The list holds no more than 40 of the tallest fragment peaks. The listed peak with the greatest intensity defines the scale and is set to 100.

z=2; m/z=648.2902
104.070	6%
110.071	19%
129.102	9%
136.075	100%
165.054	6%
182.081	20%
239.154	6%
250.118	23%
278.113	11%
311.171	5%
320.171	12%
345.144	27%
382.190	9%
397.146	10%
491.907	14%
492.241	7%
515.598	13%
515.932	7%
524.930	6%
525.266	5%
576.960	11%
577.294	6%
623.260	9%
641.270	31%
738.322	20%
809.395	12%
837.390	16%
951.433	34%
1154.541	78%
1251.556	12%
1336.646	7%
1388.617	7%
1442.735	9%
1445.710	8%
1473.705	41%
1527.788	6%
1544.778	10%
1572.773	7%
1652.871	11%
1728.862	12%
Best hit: MIHSGDPVNYY
Confidence: almost certain, 99%
Monoisotopic mass: 1294.5652 Da; Matched intensity: 52%; Organism: Homo sapiens; Neutral mass: 1294.566 Da
Identified fragments:
104.070	6% (unassigned)
110.071	19% (Imm-H)
129.102	9% (unassigned)
136.075	100% (Imm-Y)
165.054	6% (unassigned)
182.081	20% (y1)
239.154	6% (unassigned)
250.118	23% (int(NY-CO))
278.113	11% (int(NY))
311.171	5% (int(PVN))
320.171	12% (unassigned)
345.144	27% (y2)
382.190	9% (b3)
397.146	10% (int(HSGD))
491.907	14% (unassigned)
492.241	7% (unassigned)
515.598	13% (unassigned)
515.932	7% (unassigned)
524.930	6% (unassigned)
525.266	5% (unassigned)
576.960	11% (unassigned)
577.294	6% (unassigned)
623.260	9% (b6-H2O)
641.270	31% (b6)
738.322	20% (b7)
809.395	12% (a8)
837.390	16% (b8)
951.433	34% (b9)
1154.541	78% (unassigned)
1251.556	12% (unassigned)
1336.646	7% (unassigned)
1388.617	7% (unassigned)
1442.735	9% (unassigned)
1445.710	8% (unassigned)
1473.705	41% (unassigned)
1527.788	6% (unassigned)
1544.778	10% (unassigned)
1572.773	7% (unassigned)
1652.871	11% (unassigned)
1728.862	12% (unassigned)

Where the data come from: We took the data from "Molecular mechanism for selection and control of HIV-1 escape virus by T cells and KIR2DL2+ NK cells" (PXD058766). The study's record names Homo sapiens and Human immunodeficiency virus 1. The sample: strain: CD4.221-C*12:02; material: B lymphoblastoid cells; treatment: HIV-1 NL4-3 infection; genotype: virus wild type; time: 3 days post infection; extract: HLA class I peptides (W6/32 immunoprecipitation); fraction: odd fraction pool. Protease treatment was omitted before the peptides were measured. Acquisition instrument: Q Exactive HF.